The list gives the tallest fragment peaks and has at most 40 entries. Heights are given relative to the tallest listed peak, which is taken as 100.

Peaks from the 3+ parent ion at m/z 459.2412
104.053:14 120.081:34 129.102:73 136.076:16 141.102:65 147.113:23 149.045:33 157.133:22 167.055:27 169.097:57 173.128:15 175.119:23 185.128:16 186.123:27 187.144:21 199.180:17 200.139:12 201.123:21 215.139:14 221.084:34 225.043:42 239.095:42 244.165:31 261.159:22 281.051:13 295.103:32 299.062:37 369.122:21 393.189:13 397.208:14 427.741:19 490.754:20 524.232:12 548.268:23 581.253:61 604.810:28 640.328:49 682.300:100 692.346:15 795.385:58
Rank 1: PALNGKLTGMSMR
Certainty: firm
Mods: none; Elemental formula: C57H102N18O17S2; Calculated monoisotopic mass: 1374.7112 Da; Cleavages seen: 8 of 12; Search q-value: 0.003; Precursor neutral mass: 1374.702 Da
Interpreted peaks: imm(M) 104.053, a2 141.102, b2 169.097, y1 175.119, y3 393.189, y9^2 490.754, y4 524.232, y5 581.253, y6 682.300, y7 795.385

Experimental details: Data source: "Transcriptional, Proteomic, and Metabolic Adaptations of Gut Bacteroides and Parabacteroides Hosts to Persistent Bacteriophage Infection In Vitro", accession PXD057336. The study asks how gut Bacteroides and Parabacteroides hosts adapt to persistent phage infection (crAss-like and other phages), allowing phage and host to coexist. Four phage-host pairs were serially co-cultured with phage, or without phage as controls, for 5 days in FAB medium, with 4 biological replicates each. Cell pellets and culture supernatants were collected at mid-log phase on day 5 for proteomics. Enzymatic digestion was performed using trypsin. Acquired on Orbitrap Exploris 480 with HCD.